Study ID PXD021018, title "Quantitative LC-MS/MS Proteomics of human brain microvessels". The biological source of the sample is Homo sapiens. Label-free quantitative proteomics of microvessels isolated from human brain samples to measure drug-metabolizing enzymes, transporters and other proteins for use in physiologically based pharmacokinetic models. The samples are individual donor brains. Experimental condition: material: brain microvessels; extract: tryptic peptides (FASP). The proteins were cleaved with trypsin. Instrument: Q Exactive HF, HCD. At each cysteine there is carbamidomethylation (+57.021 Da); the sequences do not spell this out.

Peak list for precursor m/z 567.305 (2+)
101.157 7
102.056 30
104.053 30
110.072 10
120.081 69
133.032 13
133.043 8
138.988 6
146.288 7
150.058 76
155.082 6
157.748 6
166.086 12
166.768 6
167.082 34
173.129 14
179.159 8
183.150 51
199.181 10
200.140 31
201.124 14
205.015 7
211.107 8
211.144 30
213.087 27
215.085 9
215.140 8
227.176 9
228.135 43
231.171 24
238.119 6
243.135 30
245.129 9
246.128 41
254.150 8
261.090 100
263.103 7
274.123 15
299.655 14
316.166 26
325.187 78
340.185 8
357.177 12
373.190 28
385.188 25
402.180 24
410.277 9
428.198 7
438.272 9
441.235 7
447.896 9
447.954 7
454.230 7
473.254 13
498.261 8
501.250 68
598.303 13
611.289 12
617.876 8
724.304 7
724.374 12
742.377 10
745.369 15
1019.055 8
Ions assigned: 120.081 [F immonium], 133.043 [a1], 228.135 [int. VGA], 231.171 [y2], 246.128 [a2], 274.123 [b2], 316.166 [int. APF], 325.187 [int. VGAP], 373.190 [b3], 473.254 [a5], 501.250 [b5], 598.303 [b6], 745.369 [b7]
Suggested sequence: CLVGAPFASLV
Est. probability: 0.99
Molecular formula: C52H84N12O14S
Cleavages seen: 6 of 10
From protein: Myelin proteolipid protein (PLP1, P60201)
Protein positions: 10-20
Taxon: Homo sapiens
Peptide ends: one end was not made by the enzyme
Order not shown by the fragments: C1-L2, G4-A5, A8-S9, L10-V11